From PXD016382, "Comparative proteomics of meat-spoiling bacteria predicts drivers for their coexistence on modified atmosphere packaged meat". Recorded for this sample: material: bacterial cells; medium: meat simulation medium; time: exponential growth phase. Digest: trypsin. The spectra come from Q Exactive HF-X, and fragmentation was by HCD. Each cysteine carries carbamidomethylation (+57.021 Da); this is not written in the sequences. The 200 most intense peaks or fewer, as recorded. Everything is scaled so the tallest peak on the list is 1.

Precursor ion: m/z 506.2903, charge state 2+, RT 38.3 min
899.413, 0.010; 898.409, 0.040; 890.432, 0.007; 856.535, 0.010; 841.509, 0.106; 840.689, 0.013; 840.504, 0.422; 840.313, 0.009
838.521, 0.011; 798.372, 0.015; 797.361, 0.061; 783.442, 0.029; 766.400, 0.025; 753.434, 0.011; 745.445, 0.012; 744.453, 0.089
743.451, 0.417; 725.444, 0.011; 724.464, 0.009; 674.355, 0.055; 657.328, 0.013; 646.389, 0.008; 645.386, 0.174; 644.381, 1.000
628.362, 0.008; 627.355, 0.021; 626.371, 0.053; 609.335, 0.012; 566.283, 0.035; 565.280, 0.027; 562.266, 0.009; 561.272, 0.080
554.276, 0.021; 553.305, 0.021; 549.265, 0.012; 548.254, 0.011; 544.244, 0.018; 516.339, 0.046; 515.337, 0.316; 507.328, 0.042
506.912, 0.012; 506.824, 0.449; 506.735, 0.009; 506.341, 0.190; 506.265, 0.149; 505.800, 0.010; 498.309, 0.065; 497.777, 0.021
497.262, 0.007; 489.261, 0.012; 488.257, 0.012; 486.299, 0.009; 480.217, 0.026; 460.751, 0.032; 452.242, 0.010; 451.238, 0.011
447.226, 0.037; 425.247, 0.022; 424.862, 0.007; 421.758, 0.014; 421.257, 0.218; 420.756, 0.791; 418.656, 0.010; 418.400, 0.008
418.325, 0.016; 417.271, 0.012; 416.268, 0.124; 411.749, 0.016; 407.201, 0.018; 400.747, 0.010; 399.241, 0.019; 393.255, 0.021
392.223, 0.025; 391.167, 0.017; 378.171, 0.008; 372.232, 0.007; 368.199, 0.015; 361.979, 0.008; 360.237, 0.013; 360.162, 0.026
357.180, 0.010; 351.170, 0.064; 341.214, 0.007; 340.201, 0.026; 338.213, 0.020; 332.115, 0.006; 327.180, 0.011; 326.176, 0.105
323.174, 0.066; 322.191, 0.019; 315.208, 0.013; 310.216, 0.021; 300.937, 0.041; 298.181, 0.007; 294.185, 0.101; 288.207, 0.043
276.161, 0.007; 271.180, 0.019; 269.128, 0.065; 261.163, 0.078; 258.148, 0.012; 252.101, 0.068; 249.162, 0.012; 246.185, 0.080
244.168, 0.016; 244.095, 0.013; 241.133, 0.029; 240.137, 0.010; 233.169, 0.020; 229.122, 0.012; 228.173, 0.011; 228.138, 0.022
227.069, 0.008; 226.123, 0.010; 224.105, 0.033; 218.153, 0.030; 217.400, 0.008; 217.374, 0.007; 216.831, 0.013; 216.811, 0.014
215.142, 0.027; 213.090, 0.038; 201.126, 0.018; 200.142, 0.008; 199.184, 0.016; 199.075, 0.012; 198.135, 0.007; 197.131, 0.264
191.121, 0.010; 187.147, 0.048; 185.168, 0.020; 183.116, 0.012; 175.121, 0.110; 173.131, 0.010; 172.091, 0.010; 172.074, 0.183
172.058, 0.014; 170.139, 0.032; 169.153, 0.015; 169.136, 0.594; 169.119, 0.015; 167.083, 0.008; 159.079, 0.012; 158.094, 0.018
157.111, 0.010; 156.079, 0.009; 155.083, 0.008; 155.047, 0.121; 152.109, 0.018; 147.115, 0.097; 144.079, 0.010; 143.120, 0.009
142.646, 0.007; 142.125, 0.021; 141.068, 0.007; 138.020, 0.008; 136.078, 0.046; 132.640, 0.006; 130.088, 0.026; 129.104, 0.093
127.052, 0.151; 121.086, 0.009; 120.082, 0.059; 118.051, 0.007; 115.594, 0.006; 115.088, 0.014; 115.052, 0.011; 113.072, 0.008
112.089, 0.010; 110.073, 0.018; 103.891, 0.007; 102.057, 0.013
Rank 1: GNPVEVQIR [99%]
PTMs: none
Elemental formula: C43H74N14O14
Backbone bonds with an ion: 7 of 8
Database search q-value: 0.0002
Order taken from the database: G1-N2
Annotation:
* 175.12 = y1
* 288.21 = y2
* 416.27 = y3
* 515.34 = y4
* 644.38 = y5
* 743.45 = y6
* 372.23 = y6 2+
* 840.50 = y7
* 420.76 = y7 2+
* 172.07 = b2
* 269.13 = b3
* 368.20 = b4
* 157.11 = y1-H2O
* 158.09 = y1-NH3
* 271.18 = y2-NH3
* 399.24 = y3-NH3
* 498.31 = y4-NH3
* 626.37 = y5-H2O
* 627.36 = y5-NH3
* 725.44 = y6-H2O
* 411.75 = y7-H2O 2+
* 155.05 = b2-NH3
* 252.10 = b3-NH3
* 351.17 = b4-NH3
* 480.22 = b5-NH3
* 144.08 = a2
* 241.13 = a3
* 340.20 = a4
* 497.78 = precursor-NH3 2+
* 169.14 = int PV-CO
* 197.13 = int PV
* 200.14 = int VQ-CO
* 201.13 = int VE-CO
* 228.14 = int VQ
* 229.12 = int VE
* 326.18 = int PVE
* 357.18 = int EVQ
* 425.25 = int PVEV
* 553.31 = int PVEVQ
* 102.06 = Imm-E
* 112.09 = Imm-R-NH3
* 170.14 = int PV-CO M+1
* 198.14 = int PV M+1
* 327.18 = int PVE M+1
* 417.27 = y3 M+1
* 421.26 = y7 2+ M+1
* 421.76 = y7 2+ M+2
* 516.34 = y4 M+1
* 628.36 = y5-NH3 M+1
* 645.39 = y5 M+1
* 646.39 = y5 M+2
* 744.45 = y6 M+1
* 841.51 = y7 M+1
Looks chimeric with: LTNEFMEK (2+, m/z 506.25): y1 147.12, b2 215.14, y2 276.16, y3 407.20, y4 554.28, y6 797.36, y7 898.41